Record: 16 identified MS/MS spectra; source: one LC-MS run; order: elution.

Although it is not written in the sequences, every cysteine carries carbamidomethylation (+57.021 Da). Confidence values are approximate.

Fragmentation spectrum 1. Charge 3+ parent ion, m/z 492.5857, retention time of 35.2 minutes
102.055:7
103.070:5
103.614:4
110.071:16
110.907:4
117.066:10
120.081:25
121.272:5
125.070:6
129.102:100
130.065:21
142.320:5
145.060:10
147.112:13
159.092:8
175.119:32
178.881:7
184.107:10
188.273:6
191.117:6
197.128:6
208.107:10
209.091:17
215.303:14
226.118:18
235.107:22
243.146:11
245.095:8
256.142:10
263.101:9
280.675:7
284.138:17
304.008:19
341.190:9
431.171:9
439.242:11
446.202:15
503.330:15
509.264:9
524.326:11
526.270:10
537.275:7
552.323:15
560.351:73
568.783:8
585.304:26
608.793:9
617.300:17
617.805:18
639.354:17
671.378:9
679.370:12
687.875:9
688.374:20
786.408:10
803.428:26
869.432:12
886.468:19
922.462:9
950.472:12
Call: KNPWM[Oxidation]NEGSIKR
Confidence: firm
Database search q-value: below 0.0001
Protein: Translation initiation factor IF-2 (infB, A0AAI8MKP0)
Position in protein: 272-283
Order not shown by the fragments: K1-N2, N6-E7, S9-K11
Ion assignments:
102.055,imm(E)
159.092,imm(W)
175.119,y1
226.118,b2-NH3
243.146,b2
280.675,y5²⁺
431.171,int(PWM[Oxidation])
503.330,y4
526.270,b4
560.351,y5
568.783,y9²⁺
585.304,y10-CH4SO²⁺
608.793,y10-NH3²⁺
617.300,y10²⁺
617.805,y10²⁺ M+1
671.378,y6-H2O
786.408,y7-NH3
803.428,y7
886.468,y8-CH4SO
950.472,y8

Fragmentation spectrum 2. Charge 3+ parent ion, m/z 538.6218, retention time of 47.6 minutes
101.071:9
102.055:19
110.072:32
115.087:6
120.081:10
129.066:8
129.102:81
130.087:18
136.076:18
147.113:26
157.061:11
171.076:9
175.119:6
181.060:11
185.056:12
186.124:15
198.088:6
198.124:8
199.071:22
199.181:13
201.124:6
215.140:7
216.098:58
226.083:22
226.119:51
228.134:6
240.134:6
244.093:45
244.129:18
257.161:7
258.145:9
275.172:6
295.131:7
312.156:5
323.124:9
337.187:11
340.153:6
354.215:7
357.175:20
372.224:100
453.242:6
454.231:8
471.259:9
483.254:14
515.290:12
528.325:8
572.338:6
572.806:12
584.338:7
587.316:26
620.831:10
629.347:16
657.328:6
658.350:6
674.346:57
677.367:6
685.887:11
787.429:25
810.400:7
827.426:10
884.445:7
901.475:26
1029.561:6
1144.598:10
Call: NELLDKNLSSQPQK
Confidence: firm
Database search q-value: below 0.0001
Protein: Uncharacterized protein (HCBAA847_1766, A0AAI8MPG8)
Position in protein: 89-102
Order not shown by the fragments: N1-E2, S10-Q11
Ion assignments:
101.071,imm(Q)
102.055,imm(E)
129.102,y1-H2O
130.087,y1-NH3
147.113,y1
198.124,int(QP-CO)
201.124,int(LS)
216.098,a2
226.083,b2-H2O
226.119,int(QP)
228.134,int(NL)
244.093,b2
244.129,int(DK)
257.161,y2-H2O
258.145,y2-NH3
275.172,y2
340.153,b3-NH3
354.215,y3-H2O
357.175,b3
372.224,y3
471.259,int(LDKN)
483.254,y4-NH3
515.290,y9²⁺
572.806,y10²⁺
587.316,y5
620.831,y11-NH3²⁺
629.347,y11²⁺
657.328,y6-NH3
674.346,y6
677.367,y12-NH3²⁺
685.887,y12²⁺
787.429,y7
810.400,b7-NH3
827.426,b7
884.445,y8-NH3
901.475,y8
1029.561,y9
1144.598,y10

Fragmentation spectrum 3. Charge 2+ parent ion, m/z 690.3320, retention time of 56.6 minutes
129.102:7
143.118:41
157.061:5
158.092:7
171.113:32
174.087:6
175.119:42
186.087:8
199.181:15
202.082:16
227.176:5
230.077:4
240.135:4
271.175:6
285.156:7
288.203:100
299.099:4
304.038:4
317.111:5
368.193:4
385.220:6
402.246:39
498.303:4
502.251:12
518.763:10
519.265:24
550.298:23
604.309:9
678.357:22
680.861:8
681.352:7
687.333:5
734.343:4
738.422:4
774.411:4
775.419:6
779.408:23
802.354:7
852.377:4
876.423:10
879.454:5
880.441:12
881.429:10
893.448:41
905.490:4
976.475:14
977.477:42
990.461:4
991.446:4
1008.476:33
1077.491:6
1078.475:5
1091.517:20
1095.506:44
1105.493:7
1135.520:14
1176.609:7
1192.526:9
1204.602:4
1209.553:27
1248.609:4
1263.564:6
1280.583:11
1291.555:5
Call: VANSDNTQFDLR
Confidence: firm
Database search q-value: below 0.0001
Protein: Fructose-1,6-bisphosphate aldolase, class II (fba, A0ABN0BAG8)
Position in protein: 269-280
Order not shown by the fragments: F9-D10
Ion assignments:
143.118,a2
158.092,y1-NH3
171.113,b2
174.087,int(NS-CO)
175.119,y1
186.087,int(AN)
202.082,int(NS)
230.077,int(DN)
271.175,y2-NH3
285.156,b3
288.203,y2
299.099,int(NSD-H2O)
317.111,int(NSD)
385.220,y3-H2O
550.298,y4
678.357,y5
779.408,y6
876.423,y7-NH3
893.448,y7
990.461,y8-H2O
991.446,y8-NH3
1008.476,y8
1077.491,y9-H2O
1078.475,y9-NH3
1095.506,y9
1192.526,y10-NH3
1209.553,y10
1263.564,y11-NH3
1280.583,y11

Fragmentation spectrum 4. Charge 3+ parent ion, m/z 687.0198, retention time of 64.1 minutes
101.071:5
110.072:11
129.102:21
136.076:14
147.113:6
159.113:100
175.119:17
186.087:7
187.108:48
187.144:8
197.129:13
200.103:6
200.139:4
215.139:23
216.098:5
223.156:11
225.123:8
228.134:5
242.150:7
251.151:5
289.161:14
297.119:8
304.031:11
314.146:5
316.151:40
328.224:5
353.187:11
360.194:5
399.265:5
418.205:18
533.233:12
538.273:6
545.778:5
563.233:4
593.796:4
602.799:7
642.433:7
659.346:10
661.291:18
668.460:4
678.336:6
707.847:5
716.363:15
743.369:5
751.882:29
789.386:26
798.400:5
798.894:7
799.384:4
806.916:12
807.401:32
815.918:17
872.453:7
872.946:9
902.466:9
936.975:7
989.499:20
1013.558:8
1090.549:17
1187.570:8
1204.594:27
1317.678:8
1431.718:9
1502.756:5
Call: SVEIQANLNTSIKQDENR
Confidence: firm
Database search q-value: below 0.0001
Order not shown by the fragments: S1-V2
Ion assignments:
101.071,imm(Q)
159.113,a2
175.119,y1
186.087,int(AN)
187.108,b2
200.103,int(QA)
200.139,int(NL-CO)
216.098,int(NT)
228.134,int(NL)
242.150,int(IQ)
289.161,y2
314.146,int(QAN)
316.151,b3
418.205,y3
533.233,y4
545.778,y9²⁺
593.796,y10-H2O²⁺
602.799,y10²⁺
659.346,y11²⁺
661.291,y5
707.847,y12-NH3²⁺
716.363,y12²⁺
743.369,y13-NH3²⁺
751.882,y13²⁺
789.386,y6
807.401,y14-NH3²⁺
815.918,y14²⁺
872.453,y15²⁺
902.466,y7
936.975,y16²⁺
989.499,y8
1090.549,y9
1187.570,y10-NH3
1204.594,y10
1317.678,y11
1431.718,y12
1502.756,y13

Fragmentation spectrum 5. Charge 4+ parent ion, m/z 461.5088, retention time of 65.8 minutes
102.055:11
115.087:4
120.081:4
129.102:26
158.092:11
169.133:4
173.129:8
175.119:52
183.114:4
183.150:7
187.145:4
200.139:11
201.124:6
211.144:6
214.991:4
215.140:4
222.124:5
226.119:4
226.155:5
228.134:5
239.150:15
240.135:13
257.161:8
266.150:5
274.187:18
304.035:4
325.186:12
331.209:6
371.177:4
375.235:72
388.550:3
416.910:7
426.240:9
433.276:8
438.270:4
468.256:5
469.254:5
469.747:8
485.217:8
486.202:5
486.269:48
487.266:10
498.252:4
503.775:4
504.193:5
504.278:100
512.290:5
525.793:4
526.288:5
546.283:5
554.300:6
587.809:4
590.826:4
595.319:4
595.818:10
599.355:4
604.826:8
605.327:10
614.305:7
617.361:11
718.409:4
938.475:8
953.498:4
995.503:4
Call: QKMDKPLNIGTIETVR
Confidence: good
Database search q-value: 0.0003
Order not shown by the fragments: Q1-K2, M3-G10
Ion assignments:
102.055,imm(E)
120.081,b2-H2O²⁺
158.092,y1-NH3
173.129,int(TV-CO)
175.119,y1
183.114,int(TV-H2O)
183.150,int(PL-CO)
187.145,int(TI-CO)
200.139,int(LN-CO)
201.124,int(TV)
211.144,int(PL)
215.140,int(TI)
226.155,int(KP)
228.134,int(LN)
239.150,b2-H2O
240.135,b2-NH3
257.161,b2
274.187,y2
325.186,int(PLN)
371.177,b3-NH3
375.235,y3
438.270,int(PLNI)
469.254,b8-H2O²⁺
485.217,b4-H2O
486.202,b4-NH3
486.269,y4-H2O
504.278,y4
525.793,b9-H2O²⁺
526.288,b9-NH3²⁺
554.300,b10-H2O²⁺
599.355,y5-H2O
604.826,b11-H2O²⁺
605.327,b11-H2O²⁺ M+1
617.361,y5
718.409,y6
938.475,b8-NH3

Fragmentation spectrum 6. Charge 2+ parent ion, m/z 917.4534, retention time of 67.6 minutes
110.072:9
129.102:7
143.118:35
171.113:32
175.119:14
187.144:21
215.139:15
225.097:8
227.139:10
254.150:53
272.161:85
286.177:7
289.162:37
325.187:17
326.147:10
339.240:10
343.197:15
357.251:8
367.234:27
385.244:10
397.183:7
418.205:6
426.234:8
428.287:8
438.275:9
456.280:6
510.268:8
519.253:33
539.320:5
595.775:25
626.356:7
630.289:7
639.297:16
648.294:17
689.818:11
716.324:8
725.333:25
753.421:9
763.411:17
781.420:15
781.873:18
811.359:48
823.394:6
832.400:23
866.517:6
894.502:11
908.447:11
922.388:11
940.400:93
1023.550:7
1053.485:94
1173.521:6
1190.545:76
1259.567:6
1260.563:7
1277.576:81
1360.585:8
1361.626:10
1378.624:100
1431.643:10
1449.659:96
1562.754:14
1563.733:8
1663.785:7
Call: GITIATSHIEYETENR
Confidence: firm
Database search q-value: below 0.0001
Protein: Elongation factor Tu (tuf, A0AAI8QHM7)
Position in protein: 60-75
Order not shown by the fragments: G1-I2
Ion assignments:
110.072,imm(H)
143.118,a2
171.113,b2
175.119,y1
187.144,int(IT-CO)
215.139,int(IT)
225.097,int(SH)
254.150,b3-H2O
272.161,b3
286.177,int(TIA)
289.162,y2
326.147,int(TSH)
357.251,a4
367.234,b4-H2O
385.244,b4
397.183,int(ATSH)
418.205,y3
428.287,a5
438.275,b5-H2O
456.280,b5
519.253,y4
539.320,b6-H2O
595.775,y9²⁺
626.356,b7-H2O
630.289,y5-H2O
639.297,y10²⁺
648.294,y5
689.818,y11²⁺
716.324,y12-H2O²⁺
725.333,y12²⁺
753.421,a8
763.411,b8-H2O
781.420,b8
781.873,y13²⁺
811.359,y6
823.394,y14-H2O²⁺
832.400,y14²⁺
894.502,b9
908.447,prec-H2O²⁺
922.388,y7-H2O
940.400,y7
1023.550,b10
1053.485,y8
1173.521,y9-NH3
1190.545,y9
1259.567,y10-H2O
1260.563,y10-H2O M+1
1277.576,y10
1378.624,y11
1431.643,y12-H2O
1449.659,y12
1562.754,y13
1663.785,y14

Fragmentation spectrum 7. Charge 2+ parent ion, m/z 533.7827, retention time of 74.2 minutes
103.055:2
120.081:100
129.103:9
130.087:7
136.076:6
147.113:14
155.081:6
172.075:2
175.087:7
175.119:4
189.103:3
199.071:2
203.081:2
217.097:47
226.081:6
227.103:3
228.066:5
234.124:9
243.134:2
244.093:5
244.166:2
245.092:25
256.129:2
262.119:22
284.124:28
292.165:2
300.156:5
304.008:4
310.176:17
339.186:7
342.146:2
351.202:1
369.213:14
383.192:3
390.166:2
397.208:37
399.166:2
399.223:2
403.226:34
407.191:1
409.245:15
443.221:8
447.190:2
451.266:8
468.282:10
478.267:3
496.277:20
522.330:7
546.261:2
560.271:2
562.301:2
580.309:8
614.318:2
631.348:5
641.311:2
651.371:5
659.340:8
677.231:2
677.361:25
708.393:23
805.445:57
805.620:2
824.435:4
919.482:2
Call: FNPGEIVYK
Confidence: firm
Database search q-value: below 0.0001
Order not shown by the fragments: none
Ion assignments:
120.081,imm(F)
129.103,y1-H2O
130.087,y1-NH3
136.076,imm(Y)
147.113,y1
155.081,int(PG)
234.124,a2
243.134,int(EI)
245.092,b2-NH3
262.119,b2
284.124,int(PGE)
292.165,y2-H2O
300.156,int(GEI)
310.176,y2
342.146,b3-NH3
397.208,int(PGEI)
399.166,b4-NH3
399.223,int(GEIV)
403.226,y7²⁺
409.245,y3
496.277,int(PGEIV)
522.330,y4
651.371,y5
659.340,int(PGEIVY)
708.393,y6
805.445,y7
919.482,y8

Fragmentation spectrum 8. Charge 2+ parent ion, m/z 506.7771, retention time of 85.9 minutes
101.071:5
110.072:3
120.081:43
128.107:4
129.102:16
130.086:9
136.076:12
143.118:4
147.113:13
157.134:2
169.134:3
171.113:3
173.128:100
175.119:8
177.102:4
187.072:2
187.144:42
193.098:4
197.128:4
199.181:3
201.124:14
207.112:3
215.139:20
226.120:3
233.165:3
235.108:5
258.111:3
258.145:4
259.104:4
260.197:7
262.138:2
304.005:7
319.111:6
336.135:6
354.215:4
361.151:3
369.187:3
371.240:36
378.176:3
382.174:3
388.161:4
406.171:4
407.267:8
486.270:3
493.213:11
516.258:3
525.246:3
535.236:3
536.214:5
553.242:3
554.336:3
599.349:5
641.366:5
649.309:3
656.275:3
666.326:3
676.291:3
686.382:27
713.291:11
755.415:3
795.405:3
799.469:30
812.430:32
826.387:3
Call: SLGNSFFIK
Confidence: firm
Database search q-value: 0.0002
Protein: Cysteine--tRNA ligase (cysS, A0ABN0B845)
Position in protein: 283-291
Order not shown by the fragments: S1-L2
Ion assignments:
120.081,imm(F)
129.102,y1-H2O
130.086,y1-NH3
143.118,int(LG-CO)
147.113,y1
171.113,int(LG)
173.128,a2
201.124,b2
207.112,int(SF-CO)
235.108,int(SF)
258.145,b3
259.104,int(GNS)
260.197,y2
382.174,int(SFF)
406.171,int(GNSF)
407.267,y3
554.336,y4
641.366,y5
755.415,y6
795.405,y7-NH3
812.430,y7

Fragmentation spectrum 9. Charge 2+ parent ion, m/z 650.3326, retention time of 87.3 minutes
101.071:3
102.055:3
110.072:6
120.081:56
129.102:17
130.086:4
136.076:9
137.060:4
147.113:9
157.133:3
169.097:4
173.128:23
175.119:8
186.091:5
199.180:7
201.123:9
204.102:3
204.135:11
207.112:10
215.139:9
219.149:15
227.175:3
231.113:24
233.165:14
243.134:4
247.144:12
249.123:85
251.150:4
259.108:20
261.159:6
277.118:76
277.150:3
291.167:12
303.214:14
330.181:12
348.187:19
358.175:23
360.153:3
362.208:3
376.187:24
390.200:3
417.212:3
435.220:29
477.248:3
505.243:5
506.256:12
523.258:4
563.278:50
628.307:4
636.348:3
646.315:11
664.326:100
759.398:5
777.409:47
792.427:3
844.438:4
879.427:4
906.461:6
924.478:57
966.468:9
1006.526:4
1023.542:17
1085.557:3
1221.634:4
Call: EFVFITGASGSGK
Confidence: firm
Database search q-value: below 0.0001
Protein: ABC transporter, ATP-binding protein (ftsE, A0AAI8MQC3)
Position in protein: 31-43
Order not shown by the fragments: E1-F2
Ion assignments:
102.055,a1
120.081,imm(F)
129.102,y1-H2O
130.086,y1-NH3
147.113,y1
204.135,y2
215.139,int(IT)
219.149,int(FV-CO)
233.165,int(FI-CO)
247.144,int(FV)
249.123,a2
259.108,b2-H2O
261.159,int(FI)
277.118,b2
291.167,y3
348.187,y4
358.175,b3-H2O
362.208,int(FIT)
376.187,b3
417.212,y5-H2O
435.220,y5
505.243,b4-H2O
506.256,y6
523.258,b4
563.278,y7
646.315,y8-H2O
664.326,y8
759.398,y9-H2O
777.409,y9
906.461,y10-H2O
924.478,y10
1006.526,y11-NH3
1023.542,y11

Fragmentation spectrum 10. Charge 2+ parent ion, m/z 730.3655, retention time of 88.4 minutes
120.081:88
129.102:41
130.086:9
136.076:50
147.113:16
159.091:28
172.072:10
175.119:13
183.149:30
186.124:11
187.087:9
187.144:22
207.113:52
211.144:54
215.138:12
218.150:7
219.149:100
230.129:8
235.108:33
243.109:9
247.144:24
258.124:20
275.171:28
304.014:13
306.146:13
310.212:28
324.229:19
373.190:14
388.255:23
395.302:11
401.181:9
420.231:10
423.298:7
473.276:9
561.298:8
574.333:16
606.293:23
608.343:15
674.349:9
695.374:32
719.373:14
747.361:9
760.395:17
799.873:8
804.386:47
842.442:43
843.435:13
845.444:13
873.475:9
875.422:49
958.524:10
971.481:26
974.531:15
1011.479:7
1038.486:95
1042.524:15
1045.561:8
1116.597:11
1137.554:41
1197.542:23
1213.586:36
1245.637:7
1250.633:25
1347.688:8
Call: FVGNAEFSGYIGAK
Confidence: firm
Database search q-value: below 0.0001
Protein: Membrane protein insertase YidC (yidC, A0AAI8MNE4)
Position in protein: 328-341
Order not shown by the fragments: F1-V2, G3-N4, G9-Y10
Ion assignments:
120.081,imm(F)
129.102,y1-H2O
130.086,y1-NH3
136.076,imm(Y)
147.113,y1
218.150,y2
219.149,a2
243.109,int(GNA)
247.144,b2
275.171,y3
388.255,y4
401.181,b4-NH3
608.343,y6
695.374,y7
842.442,y8
971.481,y9
1042.524,y10
1213.586,y12
Apparently also in the isolation window: IPLVYAGGESEIGR (2+), giving y1 175.119, b2 211.144, b3 324.229, b4 423.298, y5 561.298, y7 747.361, y8 804.386, y9 875.422, y10 1038.486, y11 1137.554, y12 1250.633, y13 1347.688

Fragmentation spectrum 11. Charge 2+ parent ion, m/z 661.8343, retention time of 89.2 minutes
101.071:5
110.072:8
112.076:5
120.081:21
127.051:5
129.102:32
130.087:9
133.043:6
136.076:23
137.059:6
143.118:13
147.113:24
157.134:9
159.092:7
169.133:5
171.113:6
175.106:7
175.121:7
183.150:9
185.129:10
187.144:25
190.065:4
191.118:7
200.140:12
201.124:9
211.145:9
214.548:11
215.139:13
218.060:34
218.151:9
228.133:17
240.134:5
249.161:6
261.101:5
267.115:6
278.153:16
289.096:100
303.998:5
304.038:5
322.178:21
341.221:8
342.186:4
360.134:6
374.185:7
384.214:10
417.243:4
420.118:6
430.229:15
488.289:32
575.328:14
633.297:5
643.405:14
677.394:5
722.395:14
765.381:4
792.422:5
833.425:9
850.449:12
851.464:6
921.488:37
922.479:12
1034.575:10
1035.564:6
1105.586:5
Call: CGAIAQFSPIMK
Confidence: firm
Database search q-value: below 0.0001
Protein: Phosphoribosylformylglycinamidine synthase subunit PurQ (purQ, A0AAI8MJ63)
Position in protein: 59-70
Order not shown by the fragments: C1-G2, P9-I10
Ion assignments:
101.071,imm(Q)
120.081,imm(F)
129.102,y1-H2O
130.087,y1-NH3
133.043,a1
147.113,y1
157.134,int(AI-CO)
183.150,int(PI-CO)
185.129,int(AI)
190.065,a2
211.145,int(PI)
218.060,b2
261.101,a3
278.153,y2
289.096,b3
342.186,int(PIM)
488.289,y4
575.328,y5
722.395,y6
833.425,y7-NH3
850.449,y7
921.488,y8
1034.575,y9

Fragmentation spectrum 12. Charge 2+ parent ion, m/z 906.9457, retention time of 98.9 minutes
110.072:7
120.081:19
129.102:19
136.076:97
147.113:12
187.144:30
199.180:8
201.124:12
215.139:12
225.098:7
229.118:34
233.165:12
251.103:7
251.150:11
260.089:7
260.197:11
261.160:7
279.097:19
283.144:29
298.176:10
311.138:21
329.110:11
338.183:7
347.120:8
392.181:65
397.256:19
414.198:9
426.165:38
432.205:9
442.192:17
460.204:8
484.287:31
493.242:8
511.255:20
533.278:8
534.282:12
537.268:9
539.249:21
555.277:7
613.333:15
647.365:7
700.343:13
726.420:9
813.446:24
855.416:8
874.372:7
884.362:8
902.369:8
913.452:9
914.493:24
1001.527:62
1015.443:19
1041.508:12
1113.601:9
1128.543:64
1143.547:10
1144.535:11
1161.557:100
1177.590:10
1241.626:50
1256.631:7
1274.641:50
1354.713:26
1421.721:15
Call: IDYFLCSTSLESHLK
Confidence: firm
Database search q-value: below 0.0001
Protein: Exodeoxyribonuclease (lexA, A0AAI8MM40)
Position in protein: 215-229
Order not shown by the fragments: I1-D2
Ion assignments:
110.072,imm(H)
120.081,imm(F)
129.102,y1-H2O
136.076,imm(Y)
147.113,y1
201.124,a2
225.098,int(SH)
229.118,b2
233.165,int(FL-CO)
251.103,int(DY-CO)
251.150,int(HL)
260.197,y2
261.160,int(FL)
279.097,int(DY)
283.144,int(YF-CO)
311.138,int(YF)
338.183,int(SHL)
392.181,b3
397.256,y3
426.165,int(DYF)
484.287,y4
511.255,a4
539.249,b4
613.333,y5
726.420,y6
813.446,y7
914.493,y8
1001.527,y9
1143.547,y10-H2O
1144.535,y10-NH3
1161.557,y10
1256.631,y11-H2O
1274.641,y11
1421.721,y12
Apparently also in the isolation window: SGDSIIISQNVYGGTFR (2+), giving b3 260.089, b4 347.120, b5 460.204, y6 700.343, y8 913.452, y9 1041.508, y10 1128.543, y11 1241.626, y12 1354.713

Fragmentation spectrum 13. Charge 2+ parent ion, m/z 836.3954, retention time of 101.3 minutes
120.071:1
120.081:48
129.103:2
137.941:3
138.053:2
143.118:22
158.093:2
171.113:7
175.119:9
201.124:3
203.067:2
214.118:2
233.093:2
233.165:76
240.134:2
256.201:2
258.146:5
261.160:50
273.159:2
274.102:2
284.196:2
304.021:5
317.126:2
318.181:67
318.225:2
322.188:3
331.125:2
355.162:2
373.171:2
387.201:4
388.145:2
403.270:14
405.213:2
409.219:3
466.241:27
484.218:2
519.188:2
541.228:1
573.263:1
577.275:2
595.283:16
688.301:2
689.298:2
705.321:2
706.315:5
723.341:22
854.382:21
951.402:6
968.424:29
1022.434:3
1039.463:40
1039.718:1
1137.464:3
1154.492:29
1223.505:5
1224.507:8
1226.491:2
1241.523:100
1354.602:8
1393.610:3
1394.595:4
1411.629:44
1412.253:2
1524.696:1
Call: FLGISDANMQEGSFR
Confidence: firm
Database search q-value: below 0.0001
Protein: Aspartyl/glutamyl-tRNA(Asn/Gln) amidotransferase subunit B (HCBAA847_1920, A0AAI8MP35)
Position in protein: 38-52
Order not shown by the fragments: F1-L2
Ion assignments:
120.081,imm(F)
143.118,int(LG-CO)
158.093,y1-NH3
171.113,int(LG)
175.119,y1
201.124,int(IS)
203.067,int(SD)
233.165,a2
240.134,int(GIS-H2O)
258.146,int(GIS)
261.160,b2
274.102,int(SDA)
284.196,int(LGI)
317.126,int(ANM)
318.181,b3
322.188,y2
373.171,int(GISD)
388.145,int(SDAN)
409.219,y3
466.241,y4
577.275,y5-H2O
595.283,y5
706.315,y13²⁺
723.341,y6
854.382,y7
951.402,y8-NH3
968.424,y8
1022.434,y9-NH3
1039.463,y9
1137.464,y10-NH3
1154.492,y10
1223.505,y11-H2O
1241.523,y11
1354.602,y12
1393.610,y13-H2O
1394.595,y13-NH3
1411.629,y13

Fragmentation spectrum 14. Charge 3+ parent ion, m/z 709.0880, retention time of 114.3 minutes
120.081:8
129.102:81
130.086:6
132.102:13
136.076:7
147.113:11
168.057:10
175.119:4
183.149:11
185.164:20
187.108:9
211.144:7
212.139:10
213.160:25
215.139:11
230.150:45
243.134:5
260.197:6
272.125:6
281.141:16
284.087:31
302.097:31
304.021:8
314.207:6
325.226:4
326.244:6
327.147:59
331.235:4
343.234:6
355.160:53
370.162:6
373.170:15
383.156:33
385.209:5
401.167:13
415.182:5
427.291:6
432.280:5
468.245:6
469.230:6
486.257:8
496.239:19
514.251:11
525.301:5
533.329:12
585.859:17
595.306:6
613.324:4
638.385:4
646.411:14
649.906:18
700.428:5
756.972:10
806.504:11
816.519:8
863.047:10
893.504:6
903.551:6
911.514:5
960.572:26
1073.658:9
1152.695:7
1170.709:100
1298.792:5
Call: EGDVLVLTKPLGSGILTTAIK
Confidence: firm
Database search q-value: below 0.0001
Protein: Selenide, water dikinase (selD, A0ABN0BBA3)
Position in protein: 154-174
Order not shown by the fragments: E1-D3, G14-I15
Ion assignments:
129.102,y1-H2O
130.086,y1-NH3
147.113,y1
183.149,int(PL-CO)
185.164,int(VL-CO)
211.144,int(PL)
212.139,int(TK-H2O)
213.160,int(VL)
215.139,int(LT)
230.150,int(TK)
260.197,y2
272.125,int(GDV)
284.087,b3-H2O
302.097,b3
314.207,y3-NH3
325.226,int(LTK-H2O)
326.244,int(LVL)
331.235,y3
343.234,int(LTK)
373.170,a4
383.156,b4-H2O
385.209,int(GDVL)
401.167,b4
427.291,int(LVLT)
432.280,y4
486.257,a5
496.239,b5-H2O
514.251,b5
525.301,int(PLGSGI)
533.329,y5
585.859,y12²⁺
595.306,b6-H2O
613.324,b6
646.411,y6
649.906,y13²⁺
700.428,y14²⁺
756.972,y15²⁺
806.504,y16²⁺
816.519,y8
863.047,y17²⁺
903.551,y9
960.572,y10
1073.658,y11
1152.695,y12-H2O
1170.709,y12
1298.792,y13

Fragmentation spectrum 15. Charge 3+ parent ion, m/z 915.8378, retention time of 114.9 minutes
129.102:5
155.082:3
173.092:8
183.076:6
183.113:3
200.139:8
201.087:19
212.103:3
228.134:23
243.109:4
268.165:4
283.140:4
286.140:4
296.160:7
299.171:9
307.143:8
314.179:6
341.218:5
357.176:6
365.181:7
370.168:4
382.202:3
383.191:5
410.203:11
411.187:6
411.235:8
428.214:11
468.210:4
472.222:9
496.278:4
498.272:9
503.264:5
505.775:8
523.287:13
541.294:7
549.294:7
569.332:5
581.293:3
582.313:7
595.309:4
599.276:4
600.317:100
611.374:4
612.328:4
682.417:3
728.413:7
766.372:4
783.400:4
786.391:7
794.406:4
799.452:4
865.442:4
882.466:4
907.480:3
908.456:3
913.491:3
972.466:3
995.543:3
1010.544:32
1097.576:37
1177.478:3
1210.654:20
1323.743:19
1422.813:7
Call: EALNLANQAGLDLVLISPNAKPPVCK
Confidence: firm
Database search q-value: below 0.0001
Protein: Translation initiation factor IF-3 (infC, A0AAI8QHA3)
Position in protein: 34-59
Order not shown by the fragments: E1-A2, L3-N4, A6-L13, P23-V24, C25-K26
Ion assignments:
129.102,y1-H2O
173.092,a2
183.076,b2-H2O
200.139,int(AK)
201.087,b2
212.103,int(PN)
228.134,int(LN)
243.109,int(NQ)
283.140,int(PNA)
286.140,int(GLD)
296.160,b3-H2O
299.171,int(ALN)
307.143,y2
341.218,int(LNL)
357.176,int(AGLD)
410.203,b4-H2O
411.187,b4-NH3
411.235,int(PNAK)
428.214,b4
503.264,y4
505.775,y9²⁺
523.287,b5-H2O
541.294,b5
549.294,y10²⁺
595.309,b6-NH3
600.317,y5
728.413,y6
799.452,y7
913.491,y8
1010.544,y9
1097.576,y10
1210.654,y11
1323.743,y12
1422.813,y13

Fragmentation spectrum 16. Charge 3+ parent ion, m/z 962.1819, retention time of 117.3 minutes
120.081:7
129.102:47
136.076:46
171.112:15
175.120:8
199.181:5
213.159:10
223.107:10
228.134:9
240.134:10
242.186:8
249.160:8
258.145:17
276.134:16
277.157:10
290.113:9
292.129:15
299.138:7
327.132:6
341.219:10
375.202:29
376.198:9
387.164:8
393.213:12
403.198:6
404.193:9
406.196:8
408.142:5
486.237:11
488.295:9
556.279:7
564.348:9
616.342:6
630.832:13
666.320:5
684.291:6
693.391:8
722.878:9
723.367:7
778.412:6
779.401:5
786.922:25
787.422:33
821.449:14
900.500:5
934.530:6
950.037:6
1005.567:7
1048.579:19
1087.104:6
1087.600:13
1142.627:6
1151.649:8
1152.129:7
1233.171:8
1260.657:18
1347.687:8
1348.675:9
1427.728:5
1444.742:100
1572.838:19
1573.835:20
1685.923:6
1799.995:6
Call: LGSYYQFQVLIKPSPDNIQELYLR
Confidence: firm
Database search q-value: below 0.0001
Protein: Glycine--tRNA ligase alpha subunit (glyQ, A0AAI8QGE5)
Position in protein: 72-95
Order not shown by the fragments: L1-G2, Y4-Q6, F7-L10, P15-D16, L21-L23
Ion assignments:
120.081,imm(F)
136.076,imm(Y)
171.112,b2
175.120,y1
213.159,int(VL)
228.134,int(QV)
240.134,b3-H2O
242.186,int(IK)
258.145,b3
276.134,int(QF)
292.129,int(YQ)
299.138,int(YY-CO)
327.132,int(YY)
341.219,int(QVL)
375.202,int(FQV)
403.198,b4-H2O
404.193,int(QFQ)
406.196,int(ELY)
564.348,y4
630.832,y10²⁺
693.391,y5
722.878,y12²⁺
778.412,y13-NH3²⁺
786.922,y13²⁺
787.422,y13²⁺ M+1
821.449,y6
934.530,y7
1048.579,y8
1087.104,y18²⁺
1087.600,y18²⁺ M+1
1142.627,y19-NH3²⁺
1260.657,y10
1347.687,y11
1427.728,y12-NH3
1444.742,y12
1572.838,y13
1573.835,y13 M+1
1685.923,y14

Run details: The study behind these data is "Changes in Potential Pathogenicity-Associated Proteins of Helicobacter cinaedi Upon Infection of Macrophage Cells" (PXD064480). The sample analysed here came from Helicobacter cinaedi CCUG 18818 = ATCC BAA-847. Proteome of Helicobacter cinaedi strain BAA-847 was profiled under standard culture conditions and after 24 h infection of M1-type macrophages derived from donor blood, to find proteins linked to pathogenicity and foam cell formation. Conditions of this sample: strain: ATCC BAA-847. The digesting enzyme was trypsin. The measurements were made on Q Exactive HF.